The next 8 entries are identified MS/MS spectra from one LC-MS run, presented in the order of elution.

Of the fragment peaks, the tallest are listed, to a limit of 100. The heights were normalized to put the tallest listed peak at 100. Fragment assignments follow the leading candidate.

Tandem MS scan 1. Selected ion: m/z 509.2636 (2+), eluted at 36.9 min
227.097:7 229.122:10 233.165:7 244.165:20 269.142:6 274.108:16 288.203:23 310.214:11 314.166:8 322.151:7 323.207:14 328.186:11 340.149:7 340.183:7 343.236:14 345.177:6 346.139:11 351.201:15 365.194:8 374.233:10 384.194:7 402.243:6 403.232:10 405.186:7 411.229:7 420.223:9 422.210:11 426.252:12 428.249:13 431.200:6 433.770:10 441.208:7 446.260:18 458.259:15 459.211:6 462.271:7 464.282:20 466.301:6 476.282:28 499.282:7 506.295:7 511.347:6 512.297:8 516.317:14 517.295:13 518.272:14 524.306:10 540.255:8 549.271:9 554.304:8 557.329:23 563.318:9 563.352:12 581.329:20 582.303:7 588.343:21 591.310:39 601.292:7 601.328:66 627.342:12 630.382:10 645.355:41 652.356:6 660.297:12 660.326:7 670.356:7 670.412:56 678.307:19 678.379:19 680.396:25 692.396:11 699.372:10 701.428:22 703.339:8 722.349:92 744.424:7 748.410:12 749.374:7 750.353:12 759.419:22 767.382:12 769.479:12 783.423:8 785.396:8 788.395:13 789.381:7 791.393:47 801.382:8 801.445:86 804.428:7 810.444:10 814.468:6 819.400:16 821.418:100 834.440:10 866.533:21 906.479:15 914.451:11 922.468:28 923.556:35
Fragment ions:
| m/z | ion |
|---|---|
| 288.20 | y2 +LR |
| 403.23 | y3 +D |
| 516.32 | y4 +L |
| 645.36 | y5 +E |
| 744.42 | y6 +V |
| 801.45 | y7 +G |
| 499.28 | y4-NH3 |
| 627.34 | y5-H2O |
Suggested sequence: SEGVELDLR
P(correct): 0.90
Mass error: -1.2 ppm
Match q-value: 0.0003
Residues whose order the peaks leave open: S1-E2, L8-R9

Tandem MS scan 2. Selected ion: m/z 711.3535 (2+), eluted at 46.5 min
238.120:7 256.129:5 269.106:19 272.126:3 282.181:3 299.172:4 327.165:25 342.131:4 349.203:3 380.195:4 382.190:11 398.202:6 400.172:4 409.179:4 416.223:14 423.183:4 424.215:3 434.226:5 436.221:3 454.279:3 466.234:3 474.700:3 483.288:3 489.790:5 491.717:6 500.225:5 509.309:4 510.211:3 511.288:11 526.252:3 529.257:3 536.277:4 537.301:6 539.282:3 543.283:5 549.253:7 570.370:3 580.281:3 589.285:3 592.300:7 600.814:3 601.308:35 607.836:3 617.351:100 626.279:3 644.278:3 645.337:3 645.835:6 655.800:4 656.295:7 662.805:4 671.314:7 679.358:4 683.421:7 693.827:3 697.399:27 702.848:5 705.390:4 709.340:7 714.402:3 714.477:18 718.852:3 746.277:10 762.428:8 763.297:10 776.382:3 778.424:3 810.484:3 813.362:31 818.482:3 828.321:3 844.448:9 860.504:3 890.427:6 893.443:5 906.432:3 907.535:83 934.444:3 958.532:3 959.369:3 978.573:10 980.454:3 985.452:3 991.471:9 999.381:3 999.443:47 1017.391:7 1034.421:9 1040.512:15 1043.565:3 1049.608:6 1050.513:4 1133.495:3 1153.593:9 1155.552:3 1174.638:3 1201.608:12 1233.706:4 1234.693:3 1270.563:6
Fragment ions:
| m/z | ion |
|---|---|
| 466.23 | y3 +QYR |
| 580.28 | y4 +N |
| 778.42 | y6 +VV |
| 893.44 | y7 +D |
| 1040.51 | y8 +F |
| 1153.59 | y9 +L |
| 645.84 | y10 2+ +H |
| 269.11 | b2 +MH |
| 382.19 | b3 +L |
| 529.26 | b4 +F |
| 644.28 | b5 +D |
| 626.28 | b5-H2O |
Suggested sequence: MHLFDVVNQYR
P(correct): 0.90
Mass error: +0.2 ppm
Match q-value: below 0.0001
Residues whose order the peaks leave open: Q9-R11
Probable second peptide in the scan: QYANDNGVDGVWTYDDATK, 3+, precursor 711.31. Ions: y4 434.23, y5 549.25, b7 763.30, y7 813.36, y8 999.44

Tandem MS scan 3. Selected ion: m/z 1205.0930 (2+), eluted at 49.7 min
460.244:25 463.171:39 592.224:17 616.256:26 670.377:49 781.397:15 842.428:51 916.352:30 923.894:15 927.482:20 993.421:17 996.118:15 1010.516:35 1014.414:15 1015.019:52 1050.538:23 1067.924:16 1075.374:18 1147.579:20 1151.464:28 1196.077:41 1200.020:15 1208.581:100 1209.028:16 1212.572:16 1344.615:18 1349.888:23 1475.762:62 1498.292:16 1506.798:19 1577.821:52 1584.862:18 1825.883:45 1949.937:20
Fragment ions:
| m/z | ion |
|---|---|
| 460.24 | y4 |
| 670.38 | y6 +PL |
| 927.48 | y8 +QE |
| 1147.58 | y21 2+ |
| 616.26 | b6 |
| 842.43 | b8 +LL |
| 1949.94 | b18 |
| 781.40 | y7-H2O |
| 1010.52 | b10-H2O |
| 1196.08 | parent-H2O 2+ |
Suggested sequence: DGSQLDLLSVHETSQEPLPESK
P(correct): 0.90
Mass error: +0.3 ppm
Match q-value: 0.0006
Residues whose order the peaks leave open: G2-D6, S9-S14, Q15-E16, P17-L18, P19-K22

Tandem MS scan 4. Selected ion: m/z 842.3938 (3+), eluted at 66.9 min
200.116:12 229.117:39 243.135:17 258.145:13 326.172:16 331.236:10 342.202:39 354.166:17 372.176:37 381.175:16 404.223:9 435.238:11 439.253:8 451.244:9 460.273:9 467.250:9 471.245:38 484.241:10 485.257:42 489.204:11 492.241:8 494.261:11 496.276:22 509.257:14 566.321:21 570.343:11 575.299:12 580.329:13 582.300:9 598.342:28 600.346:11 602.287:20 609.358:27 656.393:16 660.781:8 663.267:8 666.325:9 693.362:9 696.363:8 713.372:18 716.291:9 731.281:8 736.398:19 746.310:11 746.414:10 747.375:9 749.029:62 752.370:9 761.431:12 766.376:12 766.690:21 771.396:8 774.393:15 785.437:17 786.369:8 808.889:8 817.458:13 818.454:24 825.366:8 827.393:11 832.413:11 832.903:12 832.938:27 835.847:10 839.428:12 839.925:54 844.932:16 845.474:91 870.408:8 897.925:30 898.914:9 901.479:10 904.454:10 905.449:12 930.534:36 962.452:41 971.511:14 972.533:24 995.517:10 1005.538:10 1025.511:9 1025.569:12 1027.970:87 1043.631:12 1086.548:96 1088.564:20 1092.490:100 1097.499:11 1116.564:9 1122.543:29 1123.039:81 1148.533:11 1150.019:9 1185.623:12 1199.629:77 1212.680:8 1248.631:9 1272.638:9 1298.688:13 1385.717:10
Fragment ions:
| m/z | ion |
|---|---|
| 736.40 | y7 |
| 1272.64 | y12 |
| 1385.72 | y13 +I |
| 693.36 | y13 2+ |
| 832.41 | y15 2+ +DY |
| 897.93 | y16 2+ +M |
| 962.45 | y17 2+ +E |
| 1027.97 | y18 2+ +M |
| 1092.49 | y19 2+ +E |
| 229.12 | b2 +DL |
| 342.20 | b3 +I |
| 471.25 | b4 +E |
| 602.29 | b5 +M |
| 766.38 | y14-NH3 2+ |
Suggested sequence: DLIEMEMDYINTSHPNFIGGTK
P(correct): 0.90
Mass error: -0.7 ppm
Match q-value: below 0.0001
Residues whose order the peaks leave open: D1-L2, D8-Y9, N11-P15, N16-K22

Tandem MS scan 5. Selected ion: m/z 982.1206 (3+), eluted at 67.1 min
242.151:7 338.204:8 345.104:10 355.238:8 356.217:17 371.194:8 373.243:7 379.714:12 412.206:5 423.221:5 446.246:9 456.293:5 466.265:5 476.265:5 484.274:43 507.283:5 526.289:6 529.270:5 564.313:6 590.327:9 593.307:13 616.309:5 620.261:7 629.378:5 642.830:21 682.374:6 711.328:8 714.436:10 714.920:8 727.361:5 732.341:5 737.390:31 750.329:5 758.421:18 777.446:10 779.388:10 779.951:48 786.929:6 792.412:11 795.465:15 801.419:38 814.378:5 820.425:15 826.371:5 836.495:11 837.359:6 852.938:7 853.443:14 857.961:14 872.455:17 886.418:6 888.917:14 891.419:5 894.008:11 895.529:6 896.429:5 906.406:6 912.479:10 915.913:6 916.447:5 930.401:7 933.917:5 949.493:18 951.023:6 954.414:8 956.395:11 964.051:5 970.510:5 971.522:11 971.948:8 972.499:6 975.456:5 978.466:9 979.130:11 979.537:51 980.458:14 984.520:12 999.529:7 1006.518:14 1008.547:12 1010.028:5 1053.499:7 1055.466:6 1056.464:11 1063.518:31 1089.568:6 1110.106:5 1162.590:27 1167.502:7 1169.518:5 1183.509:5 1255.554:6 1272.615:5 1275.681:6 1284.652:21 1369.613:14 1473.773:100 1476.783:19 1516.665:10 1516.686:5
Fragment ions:
| m/z | ion |
|---|---|
| 629.38 | y5 |
| 758.42 | y6 +E |
| 379.71 | y6 2+ |
| 872.46 | y7 +N |
| 971.52 | y8 +V |
| 1284.65 | y11 +PES |
| 642.83 | y11 2+ |
| 888.92 | y15 2+ |
| 750.33 | b6 |
| 837.36 | b7 +S |
| 1255.55 | b11 |
| 371.19 | y6-NH3 2+ |
Suggested sequence: NYTEELSSMISFEEPESVNENNLIR
P(correct): 0.90
Mass error: -1.5 ppm
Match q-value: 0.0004
Residues whose order the peaks leave open: N1-L6, S8-I10, F12-E14, P15-S17, N21-R25
Probable second peptide in the scan: ANFIFWQVYDDTTEGR, 2+, precursor 981.46. Ions: b5 593.31, b6 779.39, y8 956.40, b8 1006.52, y9 1055.47, y12 1516.67

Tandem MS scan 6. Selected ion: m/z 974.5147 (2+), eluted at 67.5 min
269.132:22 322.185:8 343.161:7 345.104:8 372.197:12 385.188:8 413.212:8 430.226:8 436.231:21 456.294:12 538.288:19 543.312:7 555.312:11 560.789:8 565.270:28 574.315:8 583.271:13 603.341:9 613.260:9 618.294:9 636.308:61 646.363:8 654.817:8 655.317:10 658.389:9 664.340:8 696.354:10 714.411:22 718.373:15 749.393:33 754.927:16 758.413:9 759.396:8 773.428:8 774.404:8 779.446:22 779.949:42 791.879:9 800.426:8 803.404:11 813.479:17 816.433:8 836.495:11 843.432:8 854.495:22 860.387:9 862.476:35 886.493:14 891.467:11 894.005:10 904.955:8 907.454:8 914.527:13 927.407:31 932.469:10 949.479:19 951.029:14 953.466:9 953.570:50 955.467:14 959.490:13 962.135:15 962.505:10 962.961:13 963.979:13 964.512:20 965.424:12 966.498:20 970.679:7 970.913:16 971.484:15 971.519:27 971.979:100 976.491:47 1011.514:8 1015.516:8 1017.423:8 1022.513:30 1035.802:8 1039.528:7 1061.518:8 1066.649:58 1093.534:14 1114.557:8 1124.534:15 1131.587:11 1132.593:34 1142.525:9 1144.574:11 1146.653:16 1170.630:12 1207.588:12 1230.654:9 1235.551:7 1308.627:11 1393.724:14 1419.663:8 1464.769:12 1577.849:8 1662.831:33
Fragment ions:
| m/z | ion |
|---|---|
| 773.43 | y6 |
| 1131.59 | y9 +NML |
| 1230.65 | y10 +V |
| 1393.72 | y11 +Y |
| 1464.77 | y12 +A |
| 1577.85 | y13 +L |
| 555.31 | b5 |
| 718.37 | b6 +Y |
| 1114.56 | y9-NH3 |
| 538.29 | b5-NH3 |
| 800.43 | b7-NH3 |
Suggested sequence: QELLAYVNMLQTQLQR
P(correct): 0.90
Mass error: -5.1 ppm
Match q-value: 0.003
Residues whose order the peaks leave open: Q1-L3, N8-L10, Q11-R16

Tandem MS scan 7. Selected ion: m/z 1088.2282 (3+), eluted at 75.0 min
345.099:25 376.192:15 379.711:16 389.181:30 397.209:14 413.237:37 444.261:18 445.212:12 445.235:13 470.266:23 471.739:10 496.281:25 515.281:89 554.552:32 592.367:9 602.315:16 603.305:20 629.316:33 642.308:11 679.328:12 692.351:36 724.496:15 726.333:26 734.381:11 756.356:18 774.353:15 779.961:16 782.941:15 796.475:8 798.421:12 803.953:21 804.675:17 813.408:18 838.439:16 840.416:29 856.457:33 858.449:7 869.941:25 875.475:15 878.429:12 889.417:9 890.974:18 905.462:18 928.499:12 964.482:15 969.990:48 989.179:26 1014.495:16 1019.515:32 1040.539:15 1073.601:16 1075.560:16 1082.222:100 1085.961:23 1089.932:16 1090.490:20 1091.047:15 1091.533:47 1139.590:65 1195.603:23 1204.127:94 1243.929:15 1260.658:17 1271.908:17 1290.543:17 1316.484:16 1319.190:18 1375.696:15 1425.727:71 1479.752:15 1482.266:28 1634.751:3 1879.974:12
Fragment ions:
| m/z | ion |
|---|---|
| 692.35 | y12 2+ |
| 813.41 | y14 2+ +QN |
| 869.94 | y15 2+ +L |
| 905.46 | y16 2+ +A |
| 969.99 | y17 2+ +E |
| 1019.52 | y18 2+ +V |
| 1204.13 | y21 2+ +QQI |
| 1260.66 | y22 2+ +I |
| 1425.73 | y25 2+ +TDN |
| 1482.27 | y26 2+ +L |
| 413.24 | b4 |
| 629.32 | b6 +TD |
| 856.46 | b8 +NI |
| 1879.97 | b17 |
| 1479.75 | y13-H2O |
| 1195.60 | y21-NH3 2+ |
| 496.28 | b5-H2O |
| 726.33 | b7-NH3 |
| 838.44 | b8-H2O |
| 1082.22 | parent-H2O 3+ |
Suggested sequence: VAELTDNIQQIVEALQNSPHVEVQGDFIR
P(correct): 0.90
Mass error: -0.1 ppm
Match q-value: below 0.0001
Residues whose order the peaks leave open: V1-E3, T5-D6, Q9-I11, Q16-N17, S18-R29

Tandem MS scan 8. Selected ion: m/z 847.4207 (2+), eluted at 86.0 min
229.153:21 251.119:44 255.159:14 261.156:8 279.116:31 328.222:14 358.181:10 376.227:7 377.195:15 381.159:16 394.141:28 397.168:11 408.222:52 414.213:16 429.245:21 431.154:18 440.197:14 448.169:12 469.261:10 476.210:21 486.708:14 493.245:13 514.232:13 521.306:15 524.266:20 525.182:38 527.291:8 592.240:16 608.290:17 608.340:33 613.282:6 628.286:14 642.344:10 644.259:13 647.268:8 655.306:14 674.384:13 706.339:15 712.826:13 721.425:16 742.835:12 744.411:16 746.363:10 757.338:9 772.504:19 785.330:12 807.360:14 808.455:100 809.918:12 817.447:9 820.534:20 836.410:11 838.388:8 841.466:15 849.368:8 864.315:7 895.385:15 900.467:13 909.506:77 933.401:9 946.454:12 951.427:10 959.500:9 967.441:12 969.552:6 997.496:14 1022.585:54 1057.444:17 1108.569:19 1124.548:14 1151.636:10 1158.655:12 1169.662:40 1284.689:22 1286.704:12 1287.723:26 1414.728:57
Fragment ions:
| m/z | ion |
|---|---|
| 261.16 | y3 +GGK |
| 408.22 | y4 +F |
| 521.31 | y5 +I |
| 608.34 | y6 +S |
| 721.43 | y7 +L |
| 808.46 | y8 +S |
| 909.51 | y9 +T |
| 1022.59 | y10 +L |
| 1169.66 | y11 +F |
| 1284.69 | y12 +D |
| 279.12 | b2 +MF |
| 525.18 | b4 +MD |
| 785.33 | b6 +FL |
| 1151.64 | y11-H2O |
| 251.12 | a2 |
| 757.34 | a6 |
| 394.14 | FMD internal |
Suggested sequence: MFMDFLTSLSIFGGK
P(correct): 0.99
Mass error: +0.8 ppm
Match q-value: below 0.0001
Residues whose order the peaks leave open: M1-F2, G13-K15

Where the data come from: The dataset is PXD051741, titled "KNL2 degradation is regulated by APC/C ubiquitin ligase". The specimen is from Arabidopsis thaliana. Sample details: extract: IgG bead affinity purification, in-gel tryptic digest. Digest: trypsin. Spectra from maXis.